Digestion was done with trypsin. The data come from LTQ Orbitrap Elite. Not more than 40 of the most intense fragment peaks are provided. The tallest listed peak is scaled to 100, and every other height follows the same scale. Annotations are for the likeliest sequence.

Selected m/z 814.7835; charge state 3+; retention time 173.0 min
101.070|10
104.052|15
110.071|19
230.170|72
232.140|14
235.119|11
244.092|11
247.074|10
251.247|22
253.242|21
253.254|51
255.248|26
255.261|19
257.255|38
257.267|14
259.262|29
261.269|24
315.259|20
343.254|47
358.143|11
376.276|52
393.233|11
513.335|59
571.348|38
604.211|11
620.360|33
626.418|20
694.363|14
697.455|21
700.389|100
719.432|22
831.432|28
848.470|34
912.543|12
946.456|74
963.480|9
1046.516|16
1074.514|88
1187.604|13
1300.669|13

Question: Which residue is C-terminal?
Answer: Lysine, K.

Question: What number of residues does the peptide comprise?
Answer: It has 17 residues.

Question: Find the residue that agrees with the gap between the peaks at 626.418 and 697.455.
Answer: It works out to 71.037, which fits alanine (A) (residue mass 71.037).

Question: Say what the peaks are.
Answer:
immonium Q: 101.070
immonium M: 104.052
immonium H: 110.071
intact tag: 230.170
int DQ: 244.092
int MD: 247.074
a1: 315.259
b1: 343.254
int PME: 358.143
y1: 376.276
y2: 513.335
b3: 571.348
int PMEMD: 604.211
y3: 626.418
y4: 697.455
b4: 700.389
b5: 831.432
y6: 912.543
b6: 946.456
a7: 1046.516
b7: 1074.514
b8: 1187.604

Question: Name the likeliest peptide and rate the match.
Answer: [TMT6plex]-LPMEMDQLLVMNTALHK[TMT6plex] (prob. 99%)

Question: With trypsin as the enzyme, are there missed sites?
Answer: Missed cleavages: none.

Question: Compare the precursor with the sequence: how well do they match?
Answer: Calculation gives m/z 814.7823, hence an error of +1.5 ppm.

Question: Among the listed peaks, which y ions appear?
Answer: y1, y2, y3, y4 and y6.